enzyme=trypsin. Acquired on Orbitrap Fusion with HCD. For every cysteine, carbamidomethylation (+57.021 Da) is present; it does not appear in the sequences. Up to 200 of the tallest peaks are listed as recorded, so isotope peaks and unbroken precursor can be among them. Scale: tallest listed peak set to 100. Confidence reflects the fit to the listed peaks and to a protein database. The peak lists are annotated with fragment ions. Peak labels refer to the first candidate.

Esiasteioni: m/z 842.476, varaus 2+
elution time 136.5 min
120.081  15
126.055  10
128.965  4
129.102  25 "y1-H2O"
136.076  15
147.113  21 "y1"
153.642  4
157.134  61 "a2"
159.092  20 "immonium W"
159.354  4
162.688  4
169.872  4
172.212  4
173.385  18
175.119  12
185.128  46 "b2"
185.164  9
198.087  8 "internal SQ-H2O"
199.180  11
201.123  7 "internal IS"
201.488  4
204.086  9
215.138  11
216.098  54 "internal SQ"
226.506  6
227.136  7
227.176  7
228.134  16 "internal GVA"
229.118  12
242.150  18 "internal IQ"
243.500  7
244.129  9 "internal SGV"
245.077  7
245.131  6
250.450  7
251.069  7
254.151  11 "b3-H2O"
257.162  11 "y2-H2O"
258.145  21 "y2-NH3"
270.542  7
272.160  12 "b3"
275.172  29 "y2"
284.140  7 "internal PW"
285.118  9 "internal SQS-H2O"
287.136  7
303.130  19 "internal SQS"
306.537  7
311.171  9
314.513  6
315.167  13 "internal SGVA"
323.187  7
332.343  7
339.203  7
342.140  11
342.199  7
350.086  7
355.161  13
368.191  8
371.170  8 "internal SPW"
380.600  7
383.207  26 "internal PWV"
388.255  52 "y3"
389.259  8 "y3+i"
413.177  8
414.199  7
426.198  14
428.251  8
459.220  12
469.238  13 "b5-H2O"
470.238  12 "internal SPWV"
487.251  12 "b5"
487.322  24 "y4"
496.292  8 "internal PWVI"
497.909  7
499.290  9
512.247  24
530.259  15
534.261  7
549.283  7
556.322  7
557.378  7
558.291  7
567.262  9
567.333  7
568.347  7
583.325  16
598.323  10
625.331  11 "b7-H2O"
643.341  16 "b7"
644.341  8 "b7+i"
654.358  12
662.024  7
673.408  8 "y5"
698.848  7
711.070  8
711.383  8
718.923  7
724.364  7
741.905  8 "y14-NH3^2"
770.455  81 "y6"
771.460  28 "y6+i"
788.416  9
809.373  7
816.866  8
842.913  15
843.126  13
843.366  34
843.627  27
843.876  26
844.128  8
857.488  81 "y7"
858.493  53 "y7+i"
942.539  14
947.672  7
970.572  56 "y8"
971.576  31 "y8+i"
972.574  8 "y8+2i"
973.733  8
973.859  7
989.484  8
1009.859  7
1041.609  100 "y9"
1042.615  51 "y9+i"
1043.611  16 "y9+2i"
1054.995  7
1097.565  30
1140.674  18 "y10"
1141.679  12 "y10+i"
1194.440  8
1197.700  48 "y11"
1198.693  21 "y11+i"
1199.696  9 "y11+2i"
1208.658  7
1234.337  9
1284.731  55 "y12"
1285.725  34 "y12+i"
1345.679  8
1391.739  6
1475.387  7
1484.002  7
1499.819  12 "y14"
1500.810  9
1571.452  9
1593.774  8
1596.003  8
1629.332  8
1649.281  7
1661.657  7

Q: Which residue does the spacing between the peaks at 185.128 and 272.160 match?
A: Observed 87.032, residue mass 87.032, matched to serine (S).

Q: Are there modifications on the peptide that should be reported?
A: No, none.

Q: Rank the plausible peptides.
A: AISQSGVALSPWVIQK (99%)